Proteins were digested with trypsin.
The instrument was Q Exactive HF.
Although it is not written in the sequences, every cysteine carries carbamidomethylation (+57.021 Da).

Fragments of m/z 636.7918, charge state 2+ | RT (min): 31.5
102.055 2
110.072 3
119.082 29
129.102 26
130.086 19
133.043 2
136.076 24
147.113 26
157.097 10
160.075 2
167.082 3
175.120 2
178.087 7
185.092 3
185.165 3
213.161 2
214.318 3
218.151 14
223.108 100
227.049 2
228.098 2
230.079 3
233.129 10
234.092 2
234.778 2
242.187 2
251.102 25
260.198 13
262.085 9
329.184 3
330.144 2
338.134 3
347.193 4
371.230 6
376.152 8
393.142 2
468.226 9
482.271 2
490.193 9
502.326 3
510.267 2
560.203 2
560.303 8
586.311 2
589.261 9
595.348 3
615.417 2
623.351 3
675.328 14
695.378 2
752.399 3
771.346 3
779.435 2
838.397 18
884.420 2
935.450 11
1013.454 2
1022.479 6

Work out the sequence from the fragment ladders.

The neutral mass calculated from the precursor m/z 636.7918 and charge 2+ is 1271.569 Da.

y series, read from the C-terminus, starting from water plus a proton (19.018):
y1 147.113: +128.095 = K
y2 218.151: +71.038 = A
y3 347.193: +129.042 = E
y5 560.303: +213.110 = a gap that may be G + R, or N + V (this step gives no order)
y6 675.328: +115.025 = D
y7 838.397: +163.069 = Y
y8 935.450: +97.053 = P
y9 1022.479: +87.029 = S
The gap from the last y ion to the whole peptide (MH+) is 250.10, which corresponds to a gap that may be S + Y (this step gives no order)

The b ions, taken from the N-terminus, build up from a proton (1.007):
b2 251.102: +250.095 = a gap that may be S + Y (this step gives no order)
b3 338.134: +87.032 = S

That gives [250.095 Da]SPYD[213.110 Da]EAK; these steps do not settle the rest.

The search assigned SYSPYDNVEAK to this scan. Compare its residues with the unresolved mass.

SY accounts for the 250.095 gap (calc. 250.095).
NV accounts for the 213.110 gap (calc. 213.111).
Peptide mass: 1271.567 Da (calculated).

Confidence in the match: confident
Labelled peaks:
| m/z | ion |
|---|---|
| 147.113 | y1 |
| 218.151 | y2 |
| 347.193 | y3 |
| 560.303 | y5 |
| 675.328 | y6 |
| 838.397 | y7 |
| 935.450 | y8 |
| 468.226 | y8++ |
| 1022.479 | y9 |
| 251.102 | b2 |
| 338.134 | b3 |
| 129.102 | y1-H2O |
| 130.086 | y1-NH3 |
| 329.184 | y3-H2O |
| 223.108 | a2 |
| 157.097 | internal SP-CO |
| 167.082 | internal SP-H2O |
| 185.092 | internal SP |
| 230.079 | internal DN |
| 376.152 | internal PYD |
| 393.142 | internal YDN |
| 490.193 | internal PYDN |
| 589.261 | internal PYDNV |
| 102.055 | imm(E) |
| 136.076 | imm(Y) |